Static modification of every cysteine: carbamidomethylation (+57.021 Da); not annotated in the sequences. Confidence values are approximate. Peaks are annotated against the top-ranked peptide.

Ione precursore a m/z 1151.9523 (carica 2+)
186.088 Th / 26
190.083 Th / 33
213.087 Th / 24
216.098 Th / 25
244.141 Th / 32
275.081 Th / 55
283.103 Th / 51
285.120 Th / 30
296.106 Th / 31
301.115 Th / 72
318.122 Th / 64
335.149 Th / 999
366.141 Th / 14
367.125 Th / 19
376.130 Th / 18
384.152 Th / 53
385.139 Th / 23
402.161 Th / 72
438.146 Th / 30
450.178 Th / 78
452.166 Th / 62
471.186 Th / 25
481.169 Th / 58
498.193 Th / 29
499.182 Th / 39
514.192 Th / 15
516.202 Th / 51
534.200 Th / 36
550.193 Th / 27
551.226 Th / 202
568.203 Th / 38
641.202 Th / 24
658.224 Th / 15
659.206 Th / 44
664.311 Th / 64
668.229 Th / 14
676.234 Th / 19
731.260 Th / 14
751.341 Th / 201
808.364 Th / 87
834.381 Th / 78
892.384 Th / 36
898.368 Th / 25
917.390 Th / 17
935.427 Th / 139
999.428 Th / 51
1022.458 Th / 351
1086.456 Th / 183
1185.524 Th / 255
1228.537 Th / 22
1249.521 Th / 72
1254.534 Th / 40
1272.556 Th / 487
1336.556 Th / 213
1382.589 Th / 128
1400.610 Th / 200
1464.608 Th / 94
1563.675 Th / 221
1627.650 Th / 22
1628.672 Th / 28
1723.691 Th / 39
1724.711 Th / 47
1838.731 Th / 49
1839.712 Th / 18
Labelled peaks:
ion	m/z
y2	335.149
y11-CH4SO	1272.556
y9-CH4SO	1022.458
y10-CH4SO	1185.524
y13-CH4SO	1563.675
y11	1336.556
y4	551.226
y6	751.341
y12-CH4SO	1400.610
y9	1086.456
y8-CH4SO	935.427
y12	1464.608
y7-CH4SO	834.381
y3	450.178
b3	301.115
y10	1249.521
b4	402.161
y5	664.311
y2-NH3	318.122
internal-NC	275.081
b4-H2O	384.152
y8	999.428
b3-H2O	283.103
b5	516.202
b6-NH3	659.206
b5-NH3	499.182
y4-NH3	534.200
internal-NCY	438.146
b5-H2O	498.193
internal-GQ	186.088
internal-TN	216.098
y7	898.368
b4-NH3	385.139
y13	1627.650
b6	676.234
internal-TNC	376.130
b6-H2O	658.224
Candidates, best first:
  N(deam)GQTNCYQSYSTM(ox)SITDCR | 95%
PTMs: deamidation on N1 and oxidation on M13
Molecular formula: C90H139N27O38S3
Error: -1.6 ppm
From protein: Ribonuclease pancreatic (RNASE1, P61823)
Residues: 93-111
Taxon: Bos taurus

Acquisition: Sample: Homo sapiens. Sample conditions: strain: SupT1; material: virion RNA interactome capture eluate (oligo(dT) capture of purified viral particles). The peptides result from digestion with trypsin. Tandem mass spectra were obtained on Q Exactive. Charge deconvolution was applied to those fragments whose charge was readable.